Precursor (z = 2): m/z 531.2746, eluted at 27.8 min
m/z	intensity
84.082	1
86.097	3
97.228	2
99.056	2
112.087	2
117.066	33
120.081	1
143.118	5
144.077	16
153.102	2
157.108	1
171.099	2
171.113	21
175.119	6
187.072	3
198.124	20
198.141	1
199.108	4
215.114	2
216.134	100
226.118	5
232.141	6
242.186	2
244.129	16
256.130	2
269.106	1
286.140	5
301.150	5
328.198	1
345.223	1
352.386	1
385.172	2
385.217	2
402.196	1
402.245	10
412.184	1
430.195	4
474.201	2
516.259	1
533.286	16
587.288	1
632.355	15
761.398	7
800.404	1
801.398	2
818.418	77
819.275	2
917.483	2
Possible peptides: {"(cam)-SVGEVMGIGR": "80%"}
Measured neutral mass: 1060.535 Da
Assignments:
175.119: y1 +R
232.141: y2 +G
345.223: y3 +I
402.245: y4 +G
533.286: y5 +M
632.355: y6 +V
761.398: y7 +E
818.418: y8 +G
917.483: y9 +V
244.129: b2 +(cam)-SV
301.150: b3 +G
430.195: b4 +E
157.108: y1-18
215.114: y2-17
328.198: y3-17
385.217: y4-17
516.259: y5-17
800.404: y8-18
801.398: y8-17
226.118: b2-18
412.184: b4-18
117.066: a1
216.134: a2
402.196: a4
143.118: int(GI-28)
171.113: int(GI)
187.072: int(GE)
286.140: int(VGE)
86.097: immonium L/I
112.087: immonium R-17

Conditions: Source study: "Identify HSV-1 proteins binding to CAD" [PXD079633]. Sample: Homo sapiens. Sample details: strain: HEK293T; material: cell lysate; genotype: overexpression of Flag-tagged CAD; treatment: HSV-1 infection. The digest was prepared with trypsin. Run on Q Exactive, fragmented with HCD.